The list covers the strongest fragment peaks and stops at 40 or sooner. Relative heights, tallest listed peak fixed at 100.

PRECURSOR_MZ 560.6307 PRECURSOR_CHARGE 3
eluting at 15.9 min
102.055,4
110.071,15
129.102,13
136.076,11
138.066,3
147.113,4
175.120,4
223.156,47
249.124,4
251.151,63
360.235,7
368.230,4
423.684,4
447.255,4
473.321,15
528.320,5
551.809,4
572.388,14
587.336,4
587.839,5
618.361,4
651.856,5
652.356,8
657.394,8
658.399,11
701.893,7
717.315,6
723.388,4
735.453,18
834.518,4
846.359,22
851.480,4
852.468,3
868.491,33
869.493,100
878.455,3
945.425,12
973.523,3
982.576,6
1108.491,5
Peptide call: ASRDESAEVYVIGKR
Conf.: secure, 99%
Formula: C71H118N22O25; Monoisotopic mass: 1678.8638 Da; Mass error: +3.8 ppm; Explained intensity: 26%; Bond coverage: 7 of 14; Source protein: Ribosomal RNA large subunit methyltransferase E (rlmE, Q6LZL8); Taxon: Methanococcus maripaludis; Neutral mass: 1678.870 Da
Explained peaks:
102.055,4 imm E
110.071,15 none
129.102,13 none
136.076,11 imm Y
138.066,3 none
147.113,4 none
175.120,4 y1
223.156,47 none
249.124,4 none
251.151,63 none
360.235,7 y3
368.230,4 y6 2+
423.684,4 b8 2+
447.255,4 none
473.321,15 y4
528.320,5 none
551.809,4 none
572.388,14 y5
587.336,4 none
587.839,5 none
618.361,4 none
651.856,5 none
652.356,8 none
657.394,8 none
658.399,11 none
701.893,7 none
717.315,6 b7
723.388,4 none
735.453,18 y6
834.518,4 y7
846.359,22 b8
851.480,4 none
852.468,3 none
868.491,33 none
869.493,100 none
878.455,3 none
945.425,12 b9
973.523,3 none
982.576,6 none
1108.491,5 b10

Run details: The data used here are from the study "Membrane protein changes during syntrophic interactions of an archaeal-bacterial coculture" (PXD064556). The study's record names Nitratidesulfovibrio vulgaris str. Hildenborough and Methanococcus maripaludis S2. Conditions of this sample: treatment: monoculture; material: whole cells; medium: CCMA medium, anaerobic, 37 °C; time: stationary phase. Peptides were produced with trypsin as the protease. Acquired on Orbitrap Exploris 480 with HCD.